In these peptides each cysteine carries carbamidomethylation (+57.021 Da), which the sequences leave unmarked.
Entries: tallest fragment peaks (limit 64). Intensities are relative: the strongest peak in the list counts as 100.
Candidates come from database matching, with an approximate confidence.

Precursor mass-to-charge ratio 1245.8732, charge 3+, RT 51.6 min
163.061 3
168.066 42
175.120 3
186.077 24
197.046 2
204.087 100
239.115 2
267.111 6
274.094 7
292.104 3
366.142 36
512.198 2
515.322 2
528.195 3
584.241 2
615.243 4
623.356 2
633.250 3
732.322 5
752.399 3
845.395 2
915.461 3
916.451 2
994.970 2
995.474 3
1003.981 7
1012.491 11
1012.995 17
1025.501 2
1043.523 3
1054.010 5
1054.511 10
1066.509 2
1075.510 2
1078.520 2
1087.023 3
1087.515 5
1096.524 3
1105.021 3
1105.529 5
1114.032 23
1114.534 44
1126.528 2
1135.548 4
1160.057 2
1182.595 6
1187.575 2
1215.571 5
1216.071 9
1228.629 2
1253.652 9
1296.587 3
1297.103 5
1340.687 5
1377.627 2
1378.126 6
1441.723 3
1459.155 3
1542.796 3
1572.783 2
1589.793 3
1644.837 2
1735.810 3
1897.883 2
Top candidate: HENTTTSPIQYEFSLTR carrying about 1712 Da of N-glycan of unsettled composition
ID confidence: 90%
Alternatives: n/a
Peaks accounted for:
  175.120 y1
  623.356 y5
  752.399 y6
  915.461 y7
  1043.523 y8
  1253.652 y10
  1340.687 y11
  1542.796 y13
  267.111 b2
  1025.501 y8-H2O
  239.115 a2
  168.066 oxonium HexNAc-2H2O
  186.077 oxonium HexNAc-H2O
  204.087 oxonium HexNAc
  366.142 oxonium HexHexNAc
  512.198 oxonium HexHexNAcFuc
  528.195 oxonium Hex2HexNAc
  1012.491 Y0^2
  1114.032 Y1^2
  1215.571 Y2^2
  1377.627 Y4^2
  1012.995 Y0^2+i
  1114.534 Y1^2+i
  1216.071 Y2^2+i
  1378.126 Y4^2+i

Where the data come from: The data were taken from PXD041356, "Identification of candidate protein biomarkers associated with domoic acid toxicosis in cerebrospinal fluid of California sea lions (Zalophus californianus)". Source species: Zalophus californianus. Proteomics of cerebrospinal fluid from stranded California sea lions to find candidate biomarkers of domoic acid toxicosis. Animals were grouped as acute toxicosis (n=8), chronic toxicosis (n=19) or no toxicosis (n=13), with 40 post-mortem CSF samples analysed label-free. Recorded for this sample: material: cerebrospinal fluid; setting: stranded animals in rehabilitation, collected post-mortem. For digestion, trypsin was used. The data come from Orbitrap Fusion Lumos.